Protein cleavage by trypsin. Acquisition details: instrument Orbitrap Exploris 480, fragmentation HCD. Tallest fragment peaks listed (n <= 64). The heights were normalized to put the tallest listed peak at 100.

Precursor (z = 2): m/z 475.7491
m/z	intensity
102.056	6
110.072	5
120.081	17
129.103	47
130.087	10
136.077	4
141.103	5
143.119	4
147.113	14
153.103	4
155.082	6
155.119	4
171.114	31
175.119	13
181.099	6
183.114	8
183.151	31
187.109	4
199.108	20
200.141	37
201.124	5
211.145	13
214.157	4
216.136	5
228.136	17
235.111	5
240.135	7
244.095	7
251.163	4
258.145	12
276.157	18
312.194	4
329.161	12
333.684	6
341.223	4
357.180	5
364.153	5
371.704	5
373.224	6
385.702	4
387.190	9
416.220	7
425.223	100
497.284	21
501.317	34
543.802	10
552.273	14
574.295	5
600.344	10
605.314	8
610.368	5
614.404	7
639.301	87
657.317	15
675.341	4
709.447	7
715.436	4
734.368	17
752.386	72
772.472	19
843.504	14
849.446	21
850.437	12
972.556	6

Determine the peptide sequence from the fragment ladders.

For the precursor at m/z 475.7491 in charge state 2+, the neutral mass is 949.484 Da.

y ladder from the C-terminus, baseline water + proton = 19.018:
y1 147.113: +128.095 = K
y2 276.157: +129.044 = E
y4 552.273: +276.116 = a gap that may be E + F (this step gives no order)
y5 639.301: +87.028 = S
y6 752.386: +113.085 = L/I
y7 849.446: +97.060 = P
Spacing between the final y ion and MH+: 101.04 = T

b ions: N-terminus first, starting mass one proton (1.007):
b2 199.108: +198.101 = a gap that may be P + T (this step gives no order)
b3 312.194: +113.086 = L/I
b(n) 675.341: +363.147 = residues left unassigned
MH+ less water exceeds the last b ion by 257.14, corresponding to a gap that may be E + K, or R + T (this step gives no order)

Result: TPLS<gap 276.116>EK, incomplete where a mass is shown. I and L are not distinguished.

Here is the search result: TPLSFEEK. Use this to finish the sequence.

The gap of 276.116 is FE, calculated 276.111.
Total: 949.476 Da calculated, 949.484 Da from the precursor.

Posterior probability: 99%
Labelled peaks: y1 (147.113), y2 (276.157), y4 (552.273), y5 (639.301), y6 (752.386), y7 (849.446), y7²⁺ (425.223), b2 (199.108), b3 (312.194), b6 (675.341), y1-H2O (129.103), y1-NH3 (130.087), y2-H2O (258.145), y3-H2O (387.190), y6-H2O (734.368), y7-H2O²⁺ (416.220), b2-H2O (181.099), a2 (171.114), LS-H2O internal (183.114), PL-CO internal (183.151), LS internal (201.124), PL internal (211.145), SF internal (235.111), SFE internal (364.153), PLSFE internal (574.295), Imm-E (102.056), Imm-F (120.081)